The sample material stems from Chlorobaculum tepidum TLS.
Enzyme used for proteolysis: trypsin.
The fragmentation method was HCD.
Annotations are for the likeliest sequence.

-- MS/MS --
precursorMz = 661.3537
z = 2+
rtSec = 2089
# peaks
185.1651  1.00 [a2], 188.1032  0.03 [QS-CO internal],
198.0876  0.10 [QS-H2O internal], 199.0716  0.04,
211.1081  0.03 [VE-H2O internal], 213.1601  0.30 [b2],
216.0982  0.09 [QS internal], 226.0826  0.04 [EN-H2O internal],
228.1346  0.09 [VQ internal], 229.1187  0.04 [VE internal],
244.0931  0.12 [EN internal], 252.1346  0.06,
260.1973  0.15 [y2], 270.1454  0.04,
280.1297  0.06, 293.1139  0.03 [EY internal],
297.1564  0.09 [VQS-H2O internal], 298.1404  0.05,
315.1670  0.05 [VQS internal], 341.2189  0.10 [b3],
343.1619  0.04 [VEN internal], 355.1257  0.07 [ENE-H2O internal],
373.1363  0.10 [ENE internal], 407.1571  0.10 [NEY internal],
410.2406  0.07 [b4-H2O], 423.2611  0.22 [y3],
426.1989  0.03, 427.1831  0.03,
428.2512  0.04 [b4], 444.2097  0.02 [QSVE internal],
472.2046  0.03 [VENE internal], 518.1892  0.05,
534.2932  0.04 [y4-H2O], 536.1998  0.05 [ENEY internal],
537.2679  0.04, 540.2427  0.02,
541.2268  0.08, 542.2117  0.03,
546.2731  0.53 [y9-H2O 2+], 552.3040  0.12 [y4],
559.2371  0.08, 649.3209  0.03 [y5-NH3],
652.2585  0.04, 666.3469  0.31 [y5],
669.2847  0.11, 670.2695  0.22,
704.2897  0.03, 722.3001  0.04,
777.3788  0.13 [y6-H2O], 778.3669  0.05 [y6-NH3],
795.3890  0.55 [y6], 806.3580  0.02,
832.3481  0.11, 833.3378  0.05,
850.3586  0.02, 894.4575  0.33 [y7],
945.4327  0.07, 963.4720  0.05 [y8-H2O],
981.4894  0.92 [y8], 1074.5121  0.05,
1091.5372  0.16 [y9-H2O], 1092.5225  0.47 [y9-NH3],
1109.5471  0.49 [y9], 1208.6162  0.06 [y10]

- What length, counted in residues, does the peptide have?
  11 residues long.

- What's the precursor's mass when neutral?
  (m/z − 1.00728) × 2 = 1320.693 Da.

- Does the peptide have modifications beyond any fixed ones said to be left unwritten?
  No modifications to list.

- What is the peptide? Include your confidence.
  LVQSVENEYLK
Certainty: 0.99

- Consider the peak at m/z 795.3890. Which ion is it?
  m/z 795.3890 is due to y6, that is, the last 6 residues (ENEYLK), charge 1+.

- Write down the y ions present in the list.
  y2, y3, y4, y5, y6, y7, y8, y9 and y10.

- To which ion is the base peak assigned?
  What appears at m/z 185.1651 is a2, namely the first 2 residues (LV), charge 1+, minus CO.

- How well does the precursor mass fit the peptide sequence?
  Calculated m/z: 661.3535; error: +0.2 ppm.